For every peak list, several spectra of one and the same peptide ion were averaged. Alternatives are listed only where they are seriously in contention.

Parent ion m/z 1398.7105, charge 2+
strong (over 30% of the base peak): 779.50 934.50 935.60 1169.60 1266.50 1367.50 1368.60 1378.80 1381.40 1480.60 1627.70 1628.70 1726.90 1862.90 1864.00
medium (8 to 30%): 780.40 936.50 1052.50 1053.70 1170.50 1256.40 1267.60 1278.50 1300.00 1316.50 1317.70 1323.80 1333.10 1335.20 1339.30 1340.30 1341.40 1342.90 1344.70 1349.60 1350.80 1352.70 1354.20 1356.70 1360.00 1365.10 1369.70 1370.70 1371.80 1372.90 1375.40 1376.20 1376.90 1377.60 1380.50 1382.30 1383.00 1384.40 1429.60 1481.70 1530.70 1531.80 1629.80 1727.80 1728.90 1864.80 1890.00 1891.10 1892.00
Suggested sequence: VVSHLQDKYVFITGC(+57.02)DSGFGNLLAR
Reliability: 0.90
Calculated mass: 2795.4065 Da
Backbone bonds with an ion: 9 of 24
Matched peaks: 934.50 y9, 1367.50 y13, 1627.70 y15, 1862.90 b16, 1628.70 y15 M+1, 1368.60 y13 M+1, 1169.60 b10, 1864.00 b16 M+1, 935.60 y9 M+1, 1726.90 y16, 1266.50 y12, 779.50 b7, 1480.60 y14, 1890.00 y17, 1052.50 b9-H2O, 1316.50 b11, 1267.60 y12 M+1, 1891.10 y17 M+1, 1727.80 y16 M+1, 1170.50 b10 M+1, 1481.70 y14 M+1, 1530.70 b13, 1317.70 b11 M+1, 1053.70 b9-H2O M+1, 1349.60 y13-H2O or y24^2, 1531.80 b13 M+1, 1429.60 b12, 1256.40 y22^2, 780.40 b7 M+1

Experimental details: Taxon: Rattus norvegicus. Fragmented by CID. Fragments were measured at unit resolution, so match them within 0.5 m/z.